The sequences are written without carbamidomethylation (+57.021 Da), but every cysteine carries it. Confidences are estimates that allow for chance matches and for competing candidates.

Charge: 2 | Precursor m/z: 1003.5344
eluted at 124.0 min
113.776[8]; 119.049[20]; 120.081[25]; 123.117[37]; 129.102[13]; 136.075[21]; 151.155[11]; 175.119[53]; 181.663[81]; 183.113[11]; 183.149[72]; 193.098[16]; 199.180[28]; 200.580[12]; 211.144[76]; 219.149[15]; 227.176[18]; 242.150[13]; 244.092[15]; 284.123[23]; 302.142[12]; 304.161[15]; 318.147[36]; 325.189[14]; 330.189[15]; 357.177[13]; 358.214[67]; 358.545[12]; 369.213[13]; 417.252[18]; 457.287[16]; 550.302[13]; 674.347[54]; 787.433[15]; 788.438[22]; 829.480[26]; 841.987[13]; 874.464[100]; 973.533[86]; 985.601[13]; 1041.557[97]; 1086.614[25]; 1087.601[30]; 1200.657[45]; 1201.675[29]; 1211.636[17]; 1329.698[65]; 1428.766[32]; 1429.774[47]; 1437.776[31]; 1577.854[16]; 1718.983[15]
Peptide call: GYPLFVENLVSLGAEIER [almost certain, 99%]
Modified residues: none
Precursor mass error: +1.1 ppm
Share of listed intensity explained: 47%
Bonds covered: 12 of 17
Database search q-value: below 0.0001
Measured neutral mass: 2005.054 Da
Order not shown by the fragments: G1-P3, L4-F5, G13-E15
What each peak is: 175.119 = y1+ | 304.161 = y2+ | 417.252 = y3+ | 674.347 = y6+ | 787.433 = y7+ | 874.464 = y8+ | 973.533 = y9+ | 1086.614 = y10+ | 1200.657 = y11+ | 1329.698 = y12+ | 1428.766 = y13+ | 318.147 = b3+ | 193.098 = a2+ | 242.150 = int LGA | 357.177 = int ENL | 358.214 = int PLF | 120.081 = F immonium | 136.075 = Y immonium | 1429.774 = y13+ M+1

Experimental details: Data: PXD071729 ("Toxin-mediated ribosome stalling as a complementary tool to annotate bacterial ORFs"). Organism(s): Mycobacterium tuberculosis H37Rv. Digestion of the proteins employed trypsin. The spectra were recorded on Orbitrap Eclipse.